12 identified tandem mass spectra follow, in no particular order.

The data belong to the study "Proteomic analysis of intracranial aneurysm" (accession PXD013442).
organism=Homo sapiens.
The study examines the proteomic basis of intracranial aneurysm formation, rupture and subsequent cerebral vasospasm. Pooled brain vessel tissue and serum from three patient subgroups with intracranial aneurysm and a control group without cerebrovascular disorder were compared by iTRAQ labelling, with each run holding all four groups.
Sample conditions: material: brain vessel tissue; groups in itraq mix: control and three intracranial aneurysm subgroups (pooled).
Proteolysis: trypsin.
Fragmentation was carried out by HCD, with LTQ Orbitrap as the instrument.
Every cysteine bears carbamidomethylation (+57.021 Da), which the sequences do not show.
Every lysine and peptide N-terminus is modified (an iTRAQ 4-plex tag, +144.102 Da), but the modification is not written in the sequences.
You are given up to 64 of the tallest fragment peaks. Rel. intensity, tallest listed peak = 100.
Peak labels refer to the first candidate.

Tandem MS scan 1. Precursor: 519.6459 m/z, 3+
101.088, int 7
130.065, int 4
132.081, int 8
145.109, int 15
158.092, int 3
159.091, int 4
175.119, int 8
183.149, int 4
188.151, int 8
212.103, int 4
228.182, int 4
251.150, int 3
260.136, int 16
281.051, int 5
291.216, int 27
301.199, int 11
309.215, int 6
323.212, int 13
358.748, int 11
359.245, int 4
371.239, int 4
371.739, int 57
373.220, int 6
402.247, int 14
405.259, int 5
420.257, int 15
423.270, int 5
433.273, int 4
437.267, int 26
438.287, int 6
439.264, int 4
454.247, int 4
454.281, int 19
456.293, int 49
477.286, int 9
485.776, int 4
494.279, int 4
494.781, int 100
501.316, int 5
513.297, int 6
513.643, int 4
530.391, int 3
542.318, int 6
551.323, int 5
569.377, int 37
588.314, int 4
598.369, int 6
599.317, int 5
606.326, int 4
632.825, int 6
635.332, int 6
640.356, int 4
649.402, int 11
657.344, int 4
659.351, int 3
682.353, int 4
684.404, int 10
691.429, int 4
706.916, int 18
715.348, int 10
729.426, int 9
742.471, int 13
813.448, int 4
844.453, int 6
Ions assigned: 175.119 = y1, 456.293 = y4, 569.377 = y5, 684.404 = y6, 813.448 = y7, 649.402 = y10^2, 433.273 = y10^3, 260.136 = b1, 373.220 = b2, 323.212 = b3^2, 437.267 = b5^2, 494.781 = b6^2, 551.323 = b7^2, 158.092 = y1-NH3, 439.264 = y4-NH3, 485.776 = b6-H2O^2, 542.318 = b7-H2O^2, 513.643 = precursor-H2O^3, 501.316 = int. KVE, 145.109 = tag ion
What it could be:
* DLKVEDIPLAR	0.99
Source protein: Apolipoprotein B-100 (APOB, P04114)

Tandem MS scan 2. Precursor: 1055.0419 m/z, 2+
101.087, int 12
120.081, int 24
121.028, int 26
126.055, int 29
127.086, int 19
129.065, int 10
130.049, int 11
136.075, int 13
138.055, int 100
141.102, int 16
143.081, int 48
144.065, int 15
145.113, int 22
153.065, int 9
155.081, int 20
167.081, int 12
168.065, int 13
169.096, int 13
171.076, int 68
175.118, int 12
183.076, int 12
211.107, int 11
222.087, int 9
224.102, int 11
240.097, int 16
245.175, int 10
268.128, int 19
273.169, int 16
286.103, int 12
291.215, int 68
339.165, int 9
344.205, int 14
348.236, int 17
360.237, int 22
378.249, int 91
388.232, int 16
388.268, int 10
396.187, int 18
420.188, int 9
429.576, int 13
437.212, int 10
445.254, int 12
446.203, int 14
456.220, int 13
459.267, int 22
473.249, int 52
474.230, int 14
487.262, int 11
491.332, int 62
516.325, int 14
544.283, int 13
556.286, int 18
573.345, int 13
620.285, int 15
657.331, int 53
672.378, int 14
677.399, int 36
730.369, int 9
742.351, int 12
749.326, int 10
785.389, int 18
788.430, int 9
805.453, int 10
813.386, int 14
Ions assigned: 291.215 = y1, 378.249 = y2, 491.332 = y3, 677.399 = y5, 805.453 = y6, 273.169 = b1, 344.205 = b2, 473.249 = b3, 620.285 = b4, 749.326 = b5, 360.237 = y2-H2O, 788.430 = y6-NH3, 456.220 = b3-NH3, 556.286 = b4-CH4SO, 742.351 = b6-CH4SO, 813.386 = b7-CH4SO, 245.175 = a1, 445.254 = a3
What it could be:
* QAEM[Oxidation]EGAVQSIQGELSK	0.99
Source protein: Caveolae-associated protein 1 (CAVIN1, Q6NZI2)

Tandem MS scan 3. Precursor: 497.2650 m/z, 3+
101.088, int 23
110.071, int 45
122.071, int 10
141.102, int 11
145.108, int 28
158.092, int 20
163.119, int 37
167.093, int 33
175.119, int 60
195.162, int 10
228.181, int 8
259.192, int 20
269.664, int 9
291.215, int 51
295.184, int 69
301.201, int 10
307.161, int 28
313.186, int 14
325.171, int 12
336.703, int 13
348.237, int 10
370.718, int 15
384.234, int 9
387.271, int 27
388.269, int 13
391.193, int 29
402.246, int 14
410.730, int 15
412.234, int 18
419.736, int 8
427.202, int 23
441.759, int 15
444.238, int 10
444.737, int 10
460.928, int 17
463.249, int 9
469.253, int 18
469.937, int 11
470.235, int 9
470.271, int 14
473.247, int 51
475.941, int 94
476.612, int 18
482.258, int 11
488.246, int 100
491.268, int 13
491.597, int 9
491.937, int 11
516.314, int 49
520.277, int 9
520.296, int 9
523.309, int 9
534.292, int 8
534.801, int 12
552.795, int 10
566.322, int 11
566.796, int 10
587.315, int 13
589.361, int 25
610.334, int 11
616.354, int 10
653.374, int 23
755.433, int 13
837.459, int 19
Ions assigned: 175.119 = y1, 387.271 = y3, 516.314 = y4, 653.374 = y5, 589.361 = b3, 295.184 = b3^2, 158.092 = y1-NH3, 837.459 = y7-CH4SO, 475.941 = precursor-CH4SO^3, 491.268 = precursor-H2O^3, 491.597 = precursor-NH3^3, 110.071 = imm. H, 145.108 = tag ion
What it could be:
* KGDM[Oxidation]THELVR	0.90
Source protein: Tensin-1 (TNS1, Q9HBL0)

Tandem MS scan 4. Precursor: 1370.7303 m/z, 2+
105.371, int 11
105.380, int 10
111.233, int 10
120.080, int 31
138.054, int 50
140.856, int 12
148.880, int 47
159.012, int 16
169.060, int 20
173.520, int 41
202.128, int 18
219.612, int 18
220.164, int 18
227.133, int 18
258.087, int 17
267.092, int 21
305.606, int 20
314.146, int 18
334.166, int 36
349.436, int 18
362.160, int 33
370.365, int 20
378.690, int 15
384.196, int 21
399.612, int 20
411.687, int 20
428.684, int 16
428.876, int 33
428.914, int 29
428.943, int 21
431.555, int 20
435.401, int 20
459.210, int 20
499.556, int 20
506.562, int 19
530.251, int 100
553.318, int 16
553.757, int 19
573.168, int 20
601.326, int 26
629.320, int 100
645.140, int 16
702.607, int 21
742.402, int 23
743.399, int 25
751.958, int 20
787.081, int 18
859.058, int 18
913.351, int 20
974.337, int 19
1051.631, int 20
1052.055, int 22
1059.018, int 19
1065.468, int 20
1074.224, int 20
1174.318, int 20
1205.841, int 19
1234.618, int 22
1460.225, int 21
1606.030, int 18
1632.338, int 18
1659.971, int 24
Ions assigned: 202.128 = b1, 362.160 = b2, 459.210 = b3, 530.251 = b4, 629.320 = b5, 742.402 = b6, 334.166 = a2, 601.326 = a5
What it could be:
* GCPAVLPIDHVYGTLGIVGATTTQR	0.90
Source protein: Periostin (POSTN, Q15063)

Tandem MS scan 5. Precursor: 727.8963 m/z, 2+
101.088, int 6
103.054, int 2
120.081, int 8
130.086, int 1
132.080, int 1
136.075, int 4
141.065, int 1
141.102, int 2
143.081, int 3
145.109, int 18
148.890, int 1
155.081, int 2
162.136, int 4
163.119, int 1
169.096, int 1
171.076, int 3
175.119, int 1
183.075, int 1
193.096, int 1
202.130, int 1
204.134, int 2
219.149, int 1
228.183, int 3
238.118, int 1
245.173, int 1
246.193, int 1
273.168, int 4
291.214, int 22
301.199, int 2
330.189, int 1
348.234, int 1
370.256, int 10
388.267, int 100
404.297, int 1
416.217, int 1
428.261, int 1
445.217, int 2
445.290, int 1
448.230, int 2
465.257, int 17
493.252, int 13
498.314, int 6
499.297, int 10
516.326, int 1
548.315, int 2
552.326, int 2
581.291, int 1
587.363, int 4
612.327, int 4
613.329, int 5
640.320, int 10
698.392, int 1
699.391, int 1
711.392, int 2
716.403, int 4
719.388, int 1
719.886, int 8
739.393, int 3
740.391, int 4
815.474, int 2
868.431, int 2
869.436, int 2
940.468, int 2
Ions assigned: 291.214 = y1, 388.267 = y2, 516.326 = y3, 587.363 = y4, 716.403 = y5, 815.474 = y6, 273.168 = b1, 330.189 = b2, 493.252 = b3, 640.320 = b4, 739.393 = b5, 868.431 = b6, 370.256 = y2-H2O, 498.314 = y3-H2O, 499.297 = y3-NH3, 698.392 = y5-H2O, 245.173 = a1, 465.257 = a3, 612.327 = a4, 711.392 = a5, 719.388 = precursor-NH3^2, 120.081 = imm. F, 136.075 = imm. Y, 145.109 = tag ion
What it could be:
* QGYFVEAQPK	0.99
Source protein: Serum amyloid P-component (APCS, P02743)

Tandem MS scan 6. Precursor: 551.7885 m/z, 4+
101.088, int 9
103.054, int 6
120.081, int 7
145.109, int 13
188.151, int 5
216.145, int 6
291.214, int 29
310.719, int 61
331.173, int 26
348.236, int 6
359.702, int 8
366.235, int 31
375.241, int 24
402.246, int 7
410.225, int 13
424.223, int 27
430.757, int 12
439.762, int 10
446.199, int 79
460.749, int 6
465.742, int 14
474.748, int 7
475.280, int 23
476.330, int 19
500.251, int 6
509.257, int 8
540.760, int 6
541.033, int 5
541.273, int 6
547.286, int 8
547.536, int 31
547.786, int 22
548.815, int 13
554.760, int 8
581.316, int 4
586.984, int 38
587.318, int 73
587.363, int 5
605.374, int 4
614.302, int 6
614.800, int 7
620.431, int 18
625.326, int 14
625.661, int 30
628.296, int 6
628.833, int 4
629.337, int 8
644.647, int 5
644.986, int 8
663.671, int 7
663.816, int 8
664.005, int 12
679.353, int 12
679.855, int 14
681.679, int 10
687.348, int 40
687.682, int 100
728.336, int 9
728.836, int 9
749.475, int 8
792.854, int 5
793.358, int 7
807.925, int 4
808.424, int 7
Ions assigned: 291.214 = y1, 620.431 = y3, 310.719 = y3^2, 749.475 = y4, 375.241 = y4^2, 439.762 = y5^2, 475.280 = y6^2, 548.815 = y7^2, 628.833 = y8^2, 679.353 = y9^2, 586.984 = y11^3, 625.326 = y12^3, 663.671 = y13^3, 216.145 = b1, 331.173 = b2, 446.199 = b3, 359.702 = b4^2, 424.223 = b5^2, 474.748 = b6^2, 554.760 = b7^2, 628.296 = b8^2, 663.816 = b9^2, 728.336 = b10^2, 792.854 = b11^2, 366.235 = y4-H2O^2, 430.757 = y5-H2O^2, 465.742 = b6-H2O^2, 188.151 = a1, 547.286 = precursor-H2O^4, 547.536 = precursor-NH3^4, 402.246 = int. KE, 120.081 = imm. F, 145.109 = tag ion, 547.786 = precursor-NH3^4 M+1, 587.318 = y11^3 M+1, 625.661 = y12^3 M+1, 664.005 = y13^3 M+1, 679.855 = y9^2 M+1, 728.836 = b10^2 M+1, 793.358 = b11^2 M+1
What it could be:
* ADDKETCFAEEGKK	0.99
Source protein: Albumin (ALB, P02768)

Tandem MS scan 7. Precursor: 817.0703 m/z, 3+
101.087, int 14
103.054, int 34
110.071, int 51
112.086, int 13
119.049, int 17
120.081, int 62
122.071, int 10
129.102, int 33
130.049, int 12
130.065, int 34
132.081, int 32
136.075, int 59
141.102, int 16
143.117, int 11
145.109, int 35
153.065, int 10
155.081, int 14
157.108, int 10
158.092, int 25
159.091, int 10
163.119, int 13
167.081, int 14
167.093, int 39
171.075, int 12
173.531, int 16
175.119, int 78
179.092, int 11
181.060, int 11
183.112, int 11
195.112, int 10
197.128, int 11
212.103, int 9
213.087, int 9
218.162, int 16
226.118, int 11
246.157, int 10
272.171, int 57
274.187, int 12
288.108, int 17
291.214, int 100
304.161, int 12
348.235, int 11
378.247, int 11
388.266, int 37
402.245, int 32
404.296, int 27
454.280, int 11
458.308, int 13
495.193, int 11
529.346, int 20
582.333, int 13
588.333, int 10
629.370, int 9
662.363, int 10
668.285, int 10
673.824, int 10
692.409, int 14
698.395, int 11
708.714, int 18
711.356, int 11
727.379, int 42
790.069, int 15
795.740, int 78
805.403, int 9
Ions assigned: 175.119 = y1, 274.187 = y2, 458.308 = y4, 529.346 = y5, 692.409 = y6, 727.379 = y12^2, 246.157 = b1, 157.108 = y1-H2O, 158.092 = y1-NH3, 218.162 = a1, 795.740 = precursor-CH4SO^3, 112.086 = imm. R-NH3, 120.081 = imm. F, 136.075 = imm. Y, 145.109 = tag ion
What it could be:
* TM[Oxidation]NNFLDREQYGQYALAVR	0.90
Source protein: Desmoglein-1 (DSG1, Q02413)

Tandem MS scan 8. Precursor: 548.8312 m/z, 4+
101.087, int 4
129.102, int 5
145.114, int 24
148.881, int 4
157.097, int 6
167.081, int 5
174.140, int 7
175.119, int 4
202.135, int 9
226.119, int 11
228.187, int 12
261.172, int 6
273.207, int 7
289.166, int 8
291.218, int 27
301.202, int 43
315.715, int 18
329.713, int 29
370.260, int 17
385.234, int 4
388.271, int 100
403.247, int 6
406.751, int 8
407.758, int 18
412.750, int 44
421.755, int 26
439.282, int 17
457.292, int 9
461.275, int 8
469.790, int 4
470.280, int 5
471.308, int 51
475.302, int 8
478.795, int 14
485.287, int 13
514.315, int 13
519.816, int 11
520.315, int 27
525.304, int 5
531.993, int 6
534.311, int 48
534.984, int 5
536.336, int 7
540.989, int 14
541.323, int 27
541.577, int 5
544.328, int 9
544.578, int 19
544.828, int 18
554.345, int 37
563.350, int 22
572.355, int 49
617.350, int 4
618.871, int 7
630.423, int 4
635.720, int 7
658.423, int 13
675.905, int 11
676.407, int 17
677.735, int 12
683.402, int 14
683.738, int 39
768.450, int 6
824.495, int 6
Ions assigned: 291.218 = y1, 388.271 = y2, 475.302 = y3, 572.355 = y4, 471.308 = y6^2, 563.350 = y8^2, 675.905 = y10^2, 202.135 = b1, 289.166 = b2, 658.423 = b4, 329.713 = b4^2, 421.755 = b6^2, 470.280 = b7^2, 534.311 = b8^2, 540.989 = b12^3, 273.207 = y1-H2O, 370.260 = y2-H2O, 457.292 = y3-H2O, 554.345 = y4-H2O, 618.871 = y9-NH3^2, 824.495 = b6-H2O, 412.750 = b6-H2O^2, 461.275 = b7-H2O^2, 525.304 = b8-H2O^2, 617.350 = b10-H2O^2, 174.140 = a1, 261.172 = a2, 630.423 = a4, 544.328 = precursor-H2O^4, 544.578 = precursor-NH3^4, 226.119 = int. PQ, 541.323 = b12^3 M+1, 544.828 = precursor-NH3^4 M+1, 676.407 = y10^2 M+1
What it could be:
* GSPKPSPQPSPKPSPK	0.99
Source protein: Leiomodin-1 (LMOD1, P29536)

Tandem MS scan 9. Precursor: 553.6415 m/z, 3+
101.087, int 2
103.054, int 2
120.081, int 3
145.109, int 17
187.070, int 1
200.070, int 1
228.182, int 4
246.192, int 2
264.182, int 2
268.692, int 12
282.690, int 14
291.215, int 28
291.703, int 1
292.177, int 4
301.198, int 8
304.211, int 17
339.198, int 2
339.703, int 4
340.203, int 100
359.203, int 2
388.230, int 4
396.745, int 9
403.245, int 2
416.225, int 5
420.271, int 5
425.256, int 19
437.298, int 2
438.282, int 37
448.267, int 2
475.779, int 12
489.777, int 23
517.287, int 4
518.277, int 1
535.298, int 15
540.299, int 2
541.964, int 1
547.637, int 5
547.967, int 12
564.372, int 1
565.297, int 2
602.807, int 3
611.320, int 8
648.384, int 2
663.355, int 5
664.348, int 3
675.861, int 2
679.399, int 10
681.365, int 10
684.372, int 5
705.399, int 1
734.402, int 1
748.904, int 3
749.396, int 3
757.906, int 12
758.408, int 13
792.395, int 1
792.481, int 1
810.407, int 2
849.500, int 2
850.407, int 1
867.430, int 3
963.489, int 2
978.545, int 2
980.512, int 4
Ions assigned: 291.215 = y1, 438.282 = y2, 681.365 = y4, 810.407 = y5, 867.430 = y6, 980.512 = y7, 684.372 = y9^2, 292.177 = b1, 564.372 = b2, 282.690 = b2^2, 679.399 = b3, 340.203 = b3^2, 792.481 = b4, 396.745 = b4^2, 849.500 = b5, 425.256 = b5^2, 978.545 = b6, 489.777 = b6^2, 611.320 = b8^2, 420.271 = y2-H2O, 535.298 = y3-NH3, 663.355 = y4-H2O, 792.395 = y5-H2O, 850.407 = y6-NH3, 963.489 = y7-NH3, 388.230 = b4-NH3^2, 602.807 = b8-NH3^2, 264.182 = a1, 547.637 = precursor-H2O^3, 547.967 = precursor-NH3^3, 187.070 = int. GE, 120.081 = imm. F, 145.109 = tag ion
What it could be:
* FKDLGEENFK	0.99
Source protein: Albumin (ALB, P02768)

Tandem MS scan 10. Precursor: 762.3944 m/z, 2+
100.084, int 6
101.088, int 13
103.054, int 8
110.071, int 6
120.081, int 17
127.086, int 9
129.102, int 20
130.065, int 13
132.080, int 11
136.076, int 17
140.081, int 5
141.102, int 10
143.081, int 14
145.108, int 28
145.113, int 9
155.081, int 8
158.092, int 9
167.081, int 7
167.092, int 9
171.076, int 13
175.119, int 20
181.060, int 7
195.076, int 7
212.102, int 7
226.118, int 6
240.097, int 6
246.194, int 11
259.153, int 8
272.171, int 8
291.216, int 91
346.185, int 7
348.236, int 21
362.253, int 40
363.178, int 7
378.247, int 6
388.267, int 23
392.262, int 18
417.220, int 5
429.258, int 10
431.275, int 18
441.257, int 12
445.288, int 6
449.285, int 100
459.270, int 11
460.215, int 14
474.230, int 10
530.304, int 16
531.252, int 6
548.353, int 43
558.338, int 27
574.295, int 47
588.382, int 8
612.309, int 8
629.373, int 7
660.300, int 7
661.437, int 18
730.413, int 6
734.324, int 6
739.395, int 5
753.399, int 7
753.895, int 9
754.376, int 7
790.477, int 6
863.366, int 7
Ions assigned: 291.216 = y1, 362.253 = y2, 449.285 = y3, 548.353 = y4, 661.437 = y5, 790.477 = y6, 259.153 = b1, 346.185 = b2, 459.270 = b3, 574.295 = b4, 734.324 = b5, 863.366 = b6, 441.257 = b3-H2O, 431.275 = a3, 753.399 = precursor-H2O^2, 753.895 = precursor-NH3^2, 145.108 = tag ion
What it could be:
* NSLDCEIVSAK	0.90
Source protein: Adenylyl cyclase-associated protein 1 (CAP1, Q01518)

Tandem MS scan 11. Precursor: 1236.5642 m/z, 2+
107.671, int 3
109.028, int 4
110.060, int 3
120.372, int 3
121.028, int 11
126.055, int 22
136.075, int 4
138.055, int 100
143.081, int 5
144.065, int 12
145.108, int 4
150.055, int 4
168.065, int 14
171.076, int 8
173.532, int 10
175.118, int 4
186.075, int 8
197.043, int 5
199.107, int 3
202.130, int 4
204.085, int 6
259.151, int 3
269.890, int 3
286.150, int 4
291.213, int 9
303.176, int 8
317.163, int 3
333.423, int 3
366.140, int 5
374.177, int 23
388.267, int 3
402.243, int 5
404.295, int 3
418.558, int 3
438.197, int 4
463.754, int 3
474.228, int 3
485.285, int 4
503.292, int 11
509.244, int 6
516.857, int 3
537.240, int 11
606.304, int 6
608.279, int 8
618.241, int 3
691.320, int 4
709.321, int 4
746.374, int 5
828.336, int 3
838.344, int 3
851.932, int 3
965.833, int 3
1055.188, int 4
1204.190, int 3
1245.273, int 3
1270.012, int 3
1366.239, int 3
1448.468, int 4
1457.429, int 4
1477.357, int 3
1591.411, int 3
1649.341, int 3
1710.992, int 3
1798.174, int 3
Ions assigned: 175.118 = y1, 402.243 = y3, 503.292 = y4, 746.374 = y6, 259.151 = b1, 374.177 = b2, 537.240 = b3, 608.279 = b4, 709.321 = b5, 485.285 = y4-H2O, 838.344 = b6-H2O, 509.244 = a3, 136.075 = imm. Y, 145.108 = tag ion
What it could be:
* NDYATM[Oxidation]LPDSTEIDQDTINR	0.90
Source protein: Collagen alpha-2(VI) chain (COL6A2, P12110)

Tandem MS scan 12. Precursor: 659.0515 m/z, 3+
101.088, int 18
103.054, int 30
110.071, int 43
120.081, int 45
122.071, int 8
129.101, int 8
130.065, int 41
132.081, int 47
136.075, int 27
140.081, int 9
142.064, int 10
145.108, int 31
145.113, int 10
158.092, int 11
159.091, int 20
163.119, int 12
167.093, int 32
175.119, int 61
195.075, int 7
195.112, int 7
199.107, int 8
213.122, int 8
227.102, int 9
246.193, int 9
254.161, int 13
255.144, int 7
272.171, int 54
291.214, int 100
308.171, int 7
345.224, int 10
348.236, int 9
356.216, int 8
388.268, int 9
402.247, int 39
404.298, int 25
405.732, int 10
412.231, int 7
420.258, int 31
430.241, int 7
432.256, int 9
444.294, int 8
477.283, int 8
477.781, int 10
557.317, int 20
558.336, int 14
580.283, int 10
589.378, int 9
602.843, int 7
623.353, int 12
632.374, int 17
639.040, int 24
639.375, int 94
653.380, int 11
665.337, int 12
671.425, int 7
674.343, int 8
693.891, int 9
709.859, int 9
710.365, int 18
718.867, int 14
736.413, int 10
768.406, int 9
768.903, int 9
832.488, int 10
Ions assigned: 291.214 = y1, 404.298 = y2, 589.378 = y4, 693.891 = b9^2, 653.380 = precursor-NH3^3, 145.108 = tag ion
What it could be:
* ILEENKELENALK	0.90
Source protein: Prolyl endopeptidase FAP (FAP, Q12884)